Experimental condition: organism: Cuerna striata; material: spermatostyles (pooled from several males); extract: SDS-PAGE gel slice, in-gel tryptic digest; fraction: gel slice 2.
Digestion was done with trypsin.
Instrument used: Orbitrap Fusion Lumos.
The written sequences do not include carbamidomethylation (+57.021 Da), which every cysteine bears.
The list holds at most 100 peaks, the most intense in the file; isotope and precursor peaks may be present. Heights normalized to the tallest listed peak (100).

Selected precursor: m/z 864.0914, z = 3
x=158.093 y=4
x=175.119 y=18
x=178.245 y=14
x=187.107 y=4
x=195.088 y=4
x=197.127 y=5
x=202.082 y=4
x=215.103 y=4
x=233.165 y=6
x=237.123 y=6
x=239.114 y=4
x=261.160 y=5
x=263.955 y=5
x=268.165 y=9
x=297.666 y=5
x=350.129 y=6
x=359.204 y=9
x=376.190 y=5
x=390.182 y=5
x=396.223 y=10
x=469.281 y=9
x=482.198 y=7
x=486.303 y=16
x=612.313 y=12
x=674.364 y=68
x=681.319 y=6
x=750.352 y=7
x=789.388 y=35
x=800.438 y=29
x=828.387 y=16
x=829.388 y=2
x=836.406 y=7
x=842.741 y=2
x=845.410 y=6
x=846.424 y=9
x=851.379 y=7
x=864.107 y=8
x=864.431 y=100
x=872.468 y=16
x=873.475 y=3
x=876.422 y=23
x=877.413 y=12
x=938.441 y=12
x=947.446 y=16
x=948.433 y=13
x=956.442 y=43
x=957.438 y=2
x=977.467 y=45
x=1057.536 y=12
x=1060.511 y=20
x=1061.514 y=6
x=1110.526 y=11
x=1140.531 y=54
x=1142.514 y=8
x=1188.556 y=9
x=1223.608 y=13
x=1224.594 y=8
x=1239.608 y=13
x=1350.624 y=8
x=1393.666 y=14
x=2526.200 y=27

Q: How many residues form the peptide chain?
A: Residues: 23.

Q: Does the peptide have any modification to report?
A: Yes, it bears deamidation on N17.

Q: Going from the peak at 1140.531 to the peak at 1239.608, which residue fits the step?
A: Between the peaks lies a gap of 99.077, matching valine (V), for which the residue mass is 99.068.

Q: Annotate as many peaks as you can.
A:
y1 +R 175.119
y4 +PTI 486.303
y6 +GM 674.364
y7 +N[+0.9840] 789.388
y8 +S 876.422
y9 +T 977.467
y10 +Y 1140.531
y11 +V 1239.608
b2 +FL 261.160
b3 +D 376.190
b5 +VH 612.313
b7 +TD 828.387
b8 +Q 956.442
b10 +PG 1110.526
b11 +L 1223.608
y1-NH3 158.093
y4-NH3 469.281
y12-NH3 1350.624
b8-H2O 938.441
a2 233.165
int(DV-CO) 187.107
int(DV) 215.103
int(HT) 239.114
int(PGL) 268.165
int(QPGL) 396.223
int(HTDQ) 482.198
b7 iso1 829.388
b8 iso1 957.438

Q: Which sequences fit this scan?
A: FLDVHTDQPGLQVYTSN[+0.9840]GMPTIR, probability 99%

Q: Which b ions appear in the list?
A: b2, b3, b5, b7, b8, b10 and b11.